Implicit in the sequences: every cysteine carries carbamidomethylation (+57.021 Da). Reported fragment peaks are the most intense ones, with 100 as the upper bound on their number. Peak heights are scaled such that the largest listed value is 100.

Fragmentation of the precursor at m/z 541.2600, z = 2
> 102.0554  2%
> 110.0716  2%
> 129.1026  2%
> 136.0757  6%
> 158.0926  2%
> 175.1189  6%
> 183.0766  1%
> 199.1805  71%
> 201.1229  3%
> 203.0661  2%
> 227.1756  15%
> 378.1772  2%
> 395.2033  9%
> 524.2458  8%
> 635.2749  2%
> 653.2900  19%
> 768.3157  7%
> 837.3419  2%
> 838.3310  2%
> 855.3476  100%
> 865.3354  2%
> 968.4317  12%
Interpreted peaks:
855.3476	y7
199.1805	a2
653.2900	y5
227.1756	b2
968.4317	y8
395.2033	y3
524.2458	y4
768.3157	y6
175.1189	y1
136.0757	imm. Y
201.1229	int. IS
158.0926	y1-17
378.1772	y3-17
102.0554	imm. E
837.3419	y7-18
635.2749	y5-18
203.0661	int. SN(+0.98)
Candidate: IISN(+0.98)EEGYR
Probability correct: 0.99
Modified residues: deamidation on N4 | Chemical formula: C46H72N12O18 | Monoisotopic mass: 1080.5088 Da | Mass error: -3.1 ppm | Share of listed intensity explained: 97% | Bonds covered: 7 of 8 | Observed mass: 1080.505 Da

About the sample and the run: Species: Homo sapiens. Sample details: material: prostate tissue, FFPE radical prostatectomy; method: Super-SILAC spike-in standard, Q Exactive; extract: whole cell protein extract, FASP digest, SAX fractionation. The protease here was trypsin. Fragmentation | HCD.